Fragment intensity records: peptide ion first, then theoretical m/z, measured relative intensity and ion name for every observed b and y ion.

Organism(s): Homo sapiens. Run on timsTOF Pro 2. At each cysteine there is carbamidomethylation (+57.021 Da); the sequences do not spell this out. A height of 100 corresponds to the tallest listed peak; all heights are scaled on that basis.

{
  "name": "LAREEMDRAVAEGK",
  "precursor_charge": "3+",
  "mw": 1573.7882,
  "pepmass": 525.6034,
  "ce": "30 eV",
  "MZ": [365.714,404.214,501.245,553.269,574.320,586.298,599.315,621.817,686.338,714.849,730.355,730.421,845.382],
  "h": [56,50,48,55,43,55,56,80,100,41,21,47,38],
  "annotation": ["y7++","y4","b8++","y10++","y6","b10++","b5","b11++","b12++","b13++","b6","y7","b7"]
}

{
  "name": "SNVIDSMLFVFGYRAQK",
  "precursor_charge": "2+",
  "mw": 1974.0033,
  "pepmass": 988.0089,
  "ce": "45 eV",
  "MZ": [301.151,414.235,502.310,529.262,722.394,747.334,860.418,869.463,968.531,1007.487,1106.555,1115.600,1228.684],
  "h": [75,46,31,59,100,54,66,52,40,57,40,29,44],
  "annotation": ["b3","b4","y4","b5","y6","b7","b8","y7","y8","b9","b10","y9","y10"]
}

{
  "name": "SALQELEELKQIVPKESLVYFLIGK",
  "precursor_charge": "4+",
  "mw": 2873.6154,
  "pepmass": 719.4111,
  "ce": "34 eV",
  "MZ": [204.134,272.160,289.189,317.218,370.721,400.219,430.302,529.262,577.371,642.346,697.408,740.434,746.942,771.388,803.484,839.503,931.561,952.587,988.103,1013.515,1039.619,1052.625,1168.661,1173.688,1238.209,1296.756,1393.809],
  "h": [74,30,58,61,65,48,58,72,41,100,39,56,46,43,66,40,74,23,13,13,62,40,46,7,14,34,35],
  "annotation": ["y2","b3","y5++","y3","y6++","b4","y4","b5","y5","b6","y12++","y6","y13++","b7","y14++","y7","y16++","y8","y17++","b9","y9","y18++","y10","y20++","y21++","y11","y12"]
}

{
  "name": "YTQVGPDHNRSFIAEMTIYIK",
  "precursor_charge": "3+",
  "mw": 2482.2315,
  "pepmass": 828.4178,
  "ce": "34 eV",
  "MZ": [265.118,393.177,492.245,584.778,637.392,758.371,793.424,793.889,858.410,861.953,897.475,898.405,919.467,967.993,968.512,974.455,996.504,1030.997,1046.038,1110.068,1112.528,1169.070],
  "h": [38,39,21,67,38,57,56,61,86,54,39,33,55,95,62,54,100,52,40,38,51,39],
  "annotation": ["b2","b3","b4","b10++","y5","b13++","y13++","b14++","b15++","y14++","y7","b8","y15++","y16++","y8","b17++","y17++","b18++","y18++","y19++","b19++","b20++"]
}

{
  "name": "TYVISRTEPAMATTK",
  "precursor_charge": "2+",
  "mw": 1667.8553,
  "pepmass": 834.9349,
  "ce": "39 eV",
  "MZ": [349.208,364.187,420.245,622.323,821.452,950.494,1118.584],
  "h": [100,73,75,13,66,90,77],
  "annotation": ["y3","b3","y4","y6","b7","b8","b10"]
}

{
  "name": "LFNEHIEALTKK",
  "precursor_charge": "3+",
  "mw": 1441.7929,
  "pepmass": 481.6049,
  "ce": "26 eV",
  "MZ": [275.208,376.255,470.285,477.738,504.245,534.806,560.377,591.828,641.304,665.362,689.419,754.388,802.503,939.562,954.468,1068.605],
  "h": [71,50,49,64,36,40,48,75,67,100,38,31,33,11,25,35],
  "annotation": ["y2","y3","y8++","b8++","b4","y9++","y5","y10++","b5","y11++","y6","b6","y7","y8","b8","y9"]
}

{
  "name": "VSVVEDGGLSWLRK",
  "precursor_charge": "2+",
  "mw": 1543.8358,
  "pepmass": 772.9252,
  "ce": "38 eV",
  "MZ": [689.409,859.515,916.536,1031.563,1160.606,1259.674,1358.743,1445.775],
  "h": [82,53,99,94,57,45,100,94],
  "annotation": ["y5","y7","y8","y9","y10","y11","y12","y13"]
}

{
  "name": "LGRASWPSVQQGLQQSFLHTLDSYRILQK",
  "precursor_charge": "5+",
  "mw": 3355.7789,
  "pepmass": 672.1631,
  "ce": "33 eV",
  "MZ": [275.171,336.185,384.711,428.227,454.272,485.283,605.820,618.851,634.331,671.362,687.380,743.922,817.457,818.931,855.447,860.973,925.002,954.516,989.031,1022.563,1045.573,1074.084,1082.574,1138.113,1210.633,1236.695],
  "h": [28,51,58,34,65,39,30,100,34,47,65,38,4,33,26,54,29,28,62,25,50,51,13,36,4,26],
  "annotation": ["y2","b6++","b7++","b8++","y7++","b5","b11++","y10++","b12++","b6","y11++","y12++","y13++","b15++","b8","y14++","y15++","b9","y16++","y8","y17++","y18++","b10","y19++","b11","y10"]
}

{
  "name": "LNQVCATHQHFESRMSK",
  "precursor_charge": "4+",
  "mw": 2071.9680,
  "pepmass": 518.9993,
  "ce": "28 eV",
  "MZ": [511.248,521.286,575.277,608.318,615.292,643.807,694.330,729.849,737.361,809.864,859.398,884.429,920.422,923.428,1021.488,1149.547,1189.553],
  "h": [42,50,50,42,30,33,47,100,30,70,35,19,29,39,20,7,4],
  "annotation": ["y8++","y4","y9++","y5","b5","y10++","y11++","y12++","y6","y13++","y14++","y7","b15++","y15++","y8","y9","b10"]
}

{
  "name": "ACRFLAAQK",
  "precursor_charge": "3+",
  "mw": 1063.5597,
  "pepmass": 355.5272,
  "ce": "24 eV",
  "MZ": [388.176,417.246,417.253,497.269,535.245,648.329,677.398,719.366,790.403],
  "h": [100,49,71,49,40,50,7,52,54],
  "annotation": ["b3","y4","y7++","y8++","b4","b5","y6","b6","b7"]
}

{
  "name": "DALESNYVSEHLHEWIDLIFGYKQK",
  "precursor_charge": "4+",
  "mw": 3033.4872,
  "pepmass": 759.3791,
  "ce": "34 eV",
  "MZ": [300.155,429.198,516.230,556.311,623.351,770.414,770.420,883.504,895.485,962.447,996.588,1019.961,1028.536,1072.052,1076.503,1111.615,1121.586,1203.118,1303.656],
  "h": [39,100,57,65,64,60,70,43,64,52,33,60,64,51,44,74,60,54,50],
  "annotation": ["b3","b4","b5","y9++","y5","y12++","y6","y7","y14++","b16++","y8","b17++","y16++","y17++","b18++","y9","y18++","y19++","y21++"]
}